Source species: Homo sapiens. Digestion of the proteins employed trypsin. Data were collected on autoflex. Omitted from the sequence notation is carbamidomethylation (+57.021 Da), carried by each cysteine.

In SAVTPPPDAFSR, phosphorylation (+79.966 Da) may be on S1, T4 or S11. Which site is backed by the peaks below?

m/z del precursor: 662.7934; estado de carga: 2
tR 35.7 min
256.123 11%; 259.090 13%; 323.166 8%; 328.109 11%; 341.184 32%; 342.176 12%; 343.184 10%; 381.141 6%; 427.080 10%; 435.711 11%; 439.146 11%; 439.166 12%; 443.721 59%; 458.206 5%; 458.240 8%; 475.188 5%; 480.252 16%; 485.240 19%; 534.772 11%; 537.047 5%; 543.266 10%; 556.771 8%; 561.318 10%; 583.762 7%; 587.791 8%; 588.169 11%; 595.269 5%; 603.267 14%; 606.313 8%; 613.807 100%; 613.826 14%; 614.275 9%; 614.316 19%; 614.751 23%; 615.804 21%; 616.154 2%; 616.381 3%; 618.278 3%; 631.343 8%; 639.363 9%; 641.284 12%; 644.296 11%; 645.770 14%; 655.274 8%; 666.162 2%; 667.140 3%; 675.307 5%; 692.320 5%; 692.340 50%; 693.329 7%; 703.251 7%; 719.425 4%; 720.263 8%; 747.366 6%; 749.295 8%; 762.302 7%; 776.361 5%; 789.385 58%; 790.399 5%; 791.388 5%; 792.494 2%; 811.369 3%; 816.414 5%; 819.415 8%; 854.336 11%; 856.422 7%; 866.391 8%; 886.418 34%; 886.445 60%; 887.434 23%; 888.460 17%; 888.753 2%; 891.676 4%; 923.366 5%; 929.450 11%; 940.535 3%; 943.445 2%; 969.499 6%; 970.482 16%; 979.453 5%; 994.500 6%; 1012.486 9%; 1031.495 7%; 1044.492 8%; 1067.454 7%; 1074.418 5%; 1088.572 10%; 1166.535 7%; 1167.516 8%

With the modification on T4 there is a fit to y10 2+ at 583.762, y9 at 1067.454 and y10 at 1166.535; with it on S1 there is not. Looking at y8 2+ at 443.721, y7 at 789.385 and y8 at 886.445, the match is with T4, not with S11. The position is T4, as in SAVT[Phospho]PPPDAFSR.

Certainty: 99%
Explained peaks:
y4	480.252
y6	692.340
y7	789.385
y8	886.445
y8 2+	443.721
y9	1067.454
y10	1166.535
y10 2+	583.762
b4	439.166
y6-NH3	675.307
y9-H3PO4 2+	485.240
y10-H3PO4 2+	534.772
b4-H3PO4	341.184
b8-H3PO4	747.366
p-H3PO4 2+	613.807